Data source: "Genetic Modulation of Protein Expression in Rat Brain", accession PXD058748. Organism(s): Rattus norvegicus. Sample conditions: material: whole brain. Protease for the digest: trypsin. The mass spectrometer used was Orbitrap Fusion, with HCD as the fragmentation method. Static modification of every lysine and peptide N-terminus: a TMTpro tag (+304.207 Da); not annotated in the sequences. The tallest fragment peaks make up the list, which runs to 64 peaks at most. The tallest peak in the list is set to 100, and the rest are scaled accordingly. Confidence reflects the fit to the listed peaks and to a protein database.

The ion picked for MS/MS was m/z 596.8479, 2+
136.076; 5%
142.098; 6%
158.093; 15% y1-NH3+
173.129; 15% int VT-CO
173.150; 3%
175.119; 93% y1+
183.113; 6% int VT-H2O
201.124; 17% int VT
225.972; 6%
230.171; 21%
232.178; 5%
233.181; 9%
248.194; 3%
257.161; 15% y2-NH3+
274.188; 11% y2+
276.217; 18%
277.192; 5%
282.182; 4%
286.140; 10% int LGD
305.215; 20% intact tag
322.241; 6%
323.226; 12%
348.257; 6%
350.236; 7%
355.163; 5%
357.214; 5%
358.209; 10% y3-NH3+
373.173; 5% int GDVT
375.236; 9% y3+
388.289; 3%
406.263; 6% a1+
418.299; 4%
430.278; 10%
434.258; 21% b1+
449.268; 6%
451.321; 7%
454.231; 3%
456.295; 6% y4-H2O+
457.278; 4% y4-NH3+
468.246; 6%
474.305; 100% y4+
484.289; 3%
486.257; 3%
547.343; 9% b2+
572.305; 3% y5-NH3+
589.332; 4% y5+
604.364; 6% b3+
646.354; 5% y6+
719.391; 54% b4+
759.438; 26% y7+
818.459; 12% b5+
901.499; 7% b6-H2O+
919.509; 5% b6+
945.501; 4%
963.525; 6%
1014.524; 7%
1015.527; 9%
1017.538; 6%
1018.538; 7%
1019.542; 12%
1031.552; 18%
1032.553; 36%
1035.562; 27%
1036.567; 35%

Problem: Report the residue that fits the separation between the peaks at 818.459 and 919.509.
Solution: The interval measures 101.050 and matches threonine (T), residue mass 101.048.

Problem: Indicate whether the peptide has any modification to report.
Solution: No, none to report.

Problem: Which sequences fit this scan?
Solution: ELGDVTVR
Confidence: 99%

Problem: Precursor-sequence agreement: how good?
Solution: The calculated m/z equals 596.8465; accordingly, the error equals +2.4 ppm.

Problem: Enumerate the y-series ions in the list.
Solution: y1, y2, y3, y4, y5, y6 and y7.

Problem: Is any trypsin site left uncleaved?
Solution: Zero.